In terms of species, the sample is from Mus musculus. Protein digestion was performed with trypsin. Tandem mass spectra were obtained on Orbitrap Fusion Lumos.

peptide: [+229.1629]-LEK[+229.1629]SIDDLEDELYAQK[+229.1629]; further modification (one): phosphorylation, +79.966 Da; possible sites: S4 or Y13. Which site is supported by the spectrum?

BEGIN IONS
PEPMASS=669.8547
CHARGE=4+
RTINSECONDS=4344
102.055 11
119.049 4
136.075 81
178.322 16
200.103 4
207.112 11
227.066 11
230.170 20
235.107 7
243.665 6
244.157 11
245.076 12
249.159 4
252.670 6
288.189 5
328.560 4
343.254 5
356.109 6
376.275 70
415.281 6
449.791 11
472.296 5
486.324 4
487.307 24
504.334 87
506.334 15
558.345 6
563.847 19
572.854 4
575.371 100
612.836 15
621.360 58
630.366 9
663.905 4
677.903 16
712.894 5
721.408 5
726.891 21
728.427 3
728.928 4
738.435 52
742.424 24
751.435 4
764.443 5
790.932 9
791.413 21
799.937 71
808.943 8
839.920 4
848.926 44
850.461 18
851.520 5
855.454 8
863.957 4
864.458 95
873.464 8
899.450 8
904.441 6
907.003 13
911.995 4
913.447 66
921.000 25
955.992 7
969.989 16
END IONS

Ion(s) y4 at 738.435, b10(2+) at 848.926 and b11(2+) at 913.447: match for S4, no match for Y13. The modification resides on S4; written in full, [+229.1629]-LEK[+229.1629]S[+79.9663]IDDLEDELYAQK[+229.1629].

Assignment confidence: 99%
Explained peaks: 376.275 (y1) | 504.334 (y2) | 252.670 (y2(2+)) | 575.371 (y3) | 288.189 (y3(2+)) | 738.435 (y4) | 851.520 (y5) | 343.254 (b1) | 472.296 (b2) | 415.281 (b3(2+)) | 612.836 (b6(2+)) | 726.891 (b8(2+)) | 791.413 (b9(2+)) | 848.926 (b10(2+)) | 913.447 (b11(2+)) | 969.989 (b12(2+)) | 486.324 (y2-H2O) | 487.307 (y2-NH3) | 244.157 (y2-NH3(2+)) | 558.345 (y3-NH3) | 721.408 (y4-NH3) | 449.791 (b4-H3PO4(2+)) | 506.334 (b5-H3PO4(2+)) | 563.847 (b6-H3PO4(2+)) | 621.360 (b7-H3PO4(2+)) | 677.903 (b8-H3PO4(2+)) | 742.424 (b9-H3PO4(2+)) | 799.937 (b10-H3PO4(2+)) | 839.920 (b10-H2O(2+)) | 864.458 (b11-H3PO4(2+)) | 904.441 (b11-H2O(2+)) | 921.000 (b12-H3PO4(2+)) | 200.103 (int. AQ) | 207.112 (int. YA-CO) | 227.066 (int. ED-H2O) | 235.107 (int. YA) | 245.076 (int. ED) | 102.055 (imm(E)) | 136.075 (imm(Y)) | 230.170 (tag ion)